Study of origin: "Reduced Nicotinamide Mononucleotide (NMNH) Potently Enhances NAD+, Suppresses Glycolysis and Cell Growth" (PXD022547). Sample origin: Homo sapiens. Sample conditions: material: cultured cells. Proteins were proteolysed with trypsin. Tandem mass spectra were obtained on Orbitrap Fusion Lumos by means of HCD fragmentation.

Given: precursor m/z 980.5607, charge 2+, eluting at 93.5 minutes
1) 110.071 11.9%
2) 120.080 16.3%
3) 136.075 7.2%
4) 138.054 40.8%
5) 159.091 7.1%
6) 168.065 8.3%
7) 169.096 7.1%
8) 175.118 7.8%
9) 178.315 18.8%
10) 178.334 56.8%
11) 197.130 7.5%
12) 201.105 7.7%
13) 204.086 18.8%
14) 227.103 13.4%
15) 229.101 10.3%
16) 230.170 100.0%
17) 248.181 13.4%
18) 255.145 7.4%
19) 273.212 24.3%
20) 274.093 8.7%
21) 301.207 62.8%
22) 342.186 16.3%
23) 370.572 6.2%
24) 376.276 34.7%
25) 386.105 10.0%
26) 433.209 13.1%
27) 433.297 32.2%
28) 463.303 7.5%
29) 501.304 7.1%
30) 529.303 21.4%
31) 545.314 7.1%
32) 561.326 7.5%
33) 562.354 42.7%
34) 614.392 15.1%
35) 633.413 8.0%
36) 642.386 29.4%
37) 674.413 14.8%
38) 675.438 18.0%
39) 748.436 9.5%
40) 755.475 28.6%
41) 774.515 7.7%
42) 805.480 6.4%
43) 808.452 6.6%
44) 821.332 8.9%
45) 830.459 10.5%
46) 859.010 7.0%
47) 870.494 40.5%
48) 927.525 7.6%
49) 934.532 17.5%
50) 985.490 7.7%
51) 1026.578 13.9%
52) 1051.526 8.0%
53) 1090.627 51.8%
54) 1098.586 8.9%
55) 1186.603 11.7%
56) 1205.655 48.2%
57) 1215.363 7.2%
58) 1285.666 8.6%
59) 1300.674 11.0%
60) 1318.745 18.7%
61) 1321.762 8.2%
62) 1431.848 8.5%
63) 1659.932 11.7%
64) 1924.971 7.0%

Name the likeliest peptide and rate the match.
(+229.16)-APMILN(+0.98)GVC(+57.02)VIWK(+229.16) 0.99

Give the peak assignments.
y_1 (376.28) | y_2 (562.35) | y_3 (675.44) | y_4 (774.52) | y_5 (934.53) | y_7 (1090.63) | y_8 (1205.66) | y_9 (1318.75) | y_10 (1431.85) | y_12 (1659.93) | y_12++ (830.46) | b_1 (301.21) | b_3 (529.30) | b_4 (642.39) | b_5 (755.48) | b_6 (870.49) | b_7 (927.53) | b_8 (1026.58) | b_9 (1186.60) | b_10 (1285.67) | a_1 (273.21) | a_3 (501.30) | a_4 (614.39) | int. PM-CO (201.11) | int. PM (229.10) | int. PMI (342.19) | imm(W) (159.09) | cleaved tag (230.17)

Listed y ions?
y1, y2, y3, y4, y5, y7, y8, y9, y10 and y12.